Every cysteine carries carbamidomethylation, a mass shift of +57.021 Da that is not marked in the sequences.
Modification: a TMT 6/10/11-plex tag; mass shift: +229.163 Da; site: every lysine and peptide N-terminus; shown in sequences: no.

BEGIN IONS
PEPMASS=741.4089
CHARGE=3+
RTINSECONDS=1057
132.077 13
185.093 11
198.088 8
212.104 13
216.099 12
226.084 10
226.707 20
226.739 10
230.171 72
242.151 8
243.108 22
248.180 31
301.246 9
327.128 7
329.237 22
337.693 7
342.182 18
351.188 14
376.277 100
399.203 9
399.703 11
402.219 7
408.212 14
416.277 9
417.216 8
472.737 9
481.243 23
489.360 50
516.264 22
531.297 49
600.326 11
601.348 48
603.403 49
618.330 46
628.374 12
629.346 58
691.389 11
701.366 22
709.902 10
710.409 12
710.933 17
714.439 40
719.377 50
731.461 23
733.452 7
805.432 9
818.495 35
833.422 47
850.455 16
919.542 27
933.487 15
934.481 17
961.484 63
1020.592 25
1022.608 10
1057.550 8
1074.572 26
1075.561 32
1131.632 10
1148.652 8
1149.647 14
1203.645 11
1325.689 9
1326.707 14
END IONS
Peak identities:
y1 +K	376.28
y2 +L	489.36
y3 +N	603.40
y4 +Q	731.46
y5 +S	818.50
y6 +T	919.54
y7 +T	1020.59
y8 +Q	1148.65
b1 +V	329.24
b2 +S	416.28
b3 +D	531.30
b4 +S	618.33
b5 +T	719.38
b6 +N	833.42
b7 +Q	961.48
b8 +L	1074.57
y4-NH3	714.44
y8-NH3	1131.63
b4-H2O	600.33
b5-H2O	701.37
b8-NH3	1057.55
a1	301.25
a5	691.39
a6	805.43
a7	933.49
int TN-H2O	198.09
int TN	216.10
int QL	242.15
int NQ	243.11
intact tag	230.17
a7 13C	934.48
b8 13C	1075.56
Match: VSDSTNQLQTTSQNLK - strong
Modified residues: only the fixed ones
Calculated mass: 2221.1956 Da
Matched intensity: 65%
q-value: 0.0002

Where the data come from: The sample originates from Arabidopsis thaliana. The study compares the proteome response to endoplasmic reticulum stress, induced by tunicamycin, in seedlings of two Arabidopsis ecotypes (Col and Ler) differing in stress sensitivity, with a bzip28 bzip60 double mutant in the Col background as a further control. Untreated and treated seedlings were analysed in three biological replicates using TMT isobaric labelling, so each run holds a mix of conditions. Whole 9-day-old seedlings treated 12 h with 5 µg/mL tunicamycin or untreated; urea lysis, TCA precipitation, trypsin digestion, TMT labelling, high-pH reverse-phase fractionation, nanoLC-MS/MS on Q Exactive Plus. Recorded for this sample: material: whole seedlings. Proteolysis was carried out with trypsin. Fragmentation used: HCD.